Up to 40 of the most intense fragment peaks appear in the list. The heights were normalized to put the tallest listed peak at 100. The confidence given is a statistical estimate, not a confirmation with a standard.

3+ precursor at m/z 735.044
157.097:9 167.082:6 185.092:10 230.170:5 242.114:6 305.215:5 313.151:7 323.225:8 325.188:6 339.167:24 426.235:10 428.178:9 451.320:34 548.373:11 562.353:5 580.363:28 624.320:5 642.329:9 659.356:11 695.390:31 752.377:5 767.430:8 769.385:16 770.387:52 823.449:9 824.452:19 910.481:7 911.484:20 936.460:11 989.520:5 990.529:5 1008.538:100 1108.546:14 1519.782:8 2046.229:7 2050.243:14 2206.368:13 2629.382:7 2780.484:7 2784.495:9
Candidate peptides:
* TPVQSQQPSATAPSGADEK[TMTpro], probability 90%
Modified residues: a TMTpro tag on K19
Share of listed intensity explained: 31%
Cleavages seen: 7 of 18
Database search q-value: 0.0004
Protein: 26S proteasome non-ATPase regulatory subunit 2 (Psmd2, Q4FZT9)
Residues: 9-27
Species: Rattus norvegicus
Neutral mass: 2202.110 Da
Residues the ladder does not order: T1-Q4, S5-Q7, P8-P13, G15-A16
Annotated peaks: 242.114 internal PSG, 305.215 intact tag, 313.151 internal QPS, 325.188 internal PVQ, 426.235 b4, 428.178 internal PSGAD, 451.320 y1, 562.353 y2-H2O, 580.363 y2, 695.390 y3, 769.385 b7, 823.449 y5, 910.481 y6, 989.520 y7-H2O, 990.529 y7-H2O isotope

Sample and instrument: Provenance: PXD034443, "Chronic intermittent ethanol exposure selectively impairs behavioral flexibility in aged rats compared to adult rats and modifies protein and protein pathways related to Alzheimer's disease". The origin of the sample is Rattus norvegicus. Sample conditions: material: hippocampus; time: young adult (8 weeks old at start); tmt mix: ethanol gavage and water gavage rats; fraction: 4. Proteins were cut into peptides with trypsin. Measured on Q Exactive HF.